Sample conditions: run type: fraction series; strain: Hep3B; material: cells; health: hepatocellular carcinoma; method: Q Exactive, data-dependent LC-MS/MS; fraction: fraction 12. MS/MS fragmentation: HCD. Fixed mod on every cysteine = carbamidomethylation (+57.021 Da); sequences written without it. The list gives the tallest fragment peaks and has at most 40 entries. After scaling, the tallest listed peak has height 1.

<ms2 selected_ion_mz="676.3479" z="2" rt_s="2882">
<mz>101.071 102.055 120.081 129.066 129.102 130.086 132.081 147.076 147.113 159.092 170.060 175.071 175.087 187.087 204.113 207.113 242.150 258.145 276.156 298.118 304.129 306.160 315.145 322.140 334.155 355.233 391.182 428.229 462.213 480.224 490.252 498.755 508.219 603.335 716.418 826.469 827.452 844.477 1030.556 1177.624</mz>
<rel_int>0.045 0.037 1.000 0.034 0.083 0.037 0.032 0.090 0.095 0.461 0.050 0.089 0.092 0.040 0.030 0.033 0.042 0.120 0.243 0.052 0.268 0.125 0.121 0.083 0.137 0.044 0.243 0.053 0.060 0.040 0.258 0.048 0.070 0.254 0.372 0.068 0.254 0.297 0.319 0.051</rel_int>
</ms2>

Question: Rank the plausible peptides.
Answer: SSFWQLIVDEK
Est. probability: 99%
Other possibilities: none

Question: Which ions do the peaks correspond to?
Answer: {"101.071": "imm. Q", "102.055": "imm. E", "120.081": "imm. F", "129.102": "y1-H2O", "130.086": "y1-NH3", "147.076": "a2", "147.113": "y1", "159.092": "imm. W", "175.071": "b2", "242.150": "int. QL", "258.145": "y2-H2O", "276.156": "y2", "304.129": "b3-H2O", "306.160": "int. FW-CO", "315.145": "int. WQ", "322.140": "b3", "334.155": "int. FW", "355.233": "int. QLI", "391.182": "y3", "428.229": "int. WQL", "462.213": "int. FWQ", "480.224": "a4", "490.252": "y4", "508.219": "b4", "603.335": "y5", "716.418": "y6", "826.469": "y7-H2O", "827.452": "y7-NH3", "844.477": "y7", "1030.556": "y8", "1177.624": "y9"}

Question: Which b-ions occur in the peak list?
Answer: b2, b3 and b4.

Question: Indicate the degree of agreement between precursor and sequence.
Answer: The theoretical value, m/z 676.3483, yields a relative error of -0.5 ppm.

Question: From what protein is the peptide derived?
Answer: Stalled ribosome sensor GCN1 (GCN1, Q92616), residues 511 to 521.

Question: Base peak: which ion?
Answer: Peak m/z 120.081 -> imm. F: the immonium ion of phenylalanine.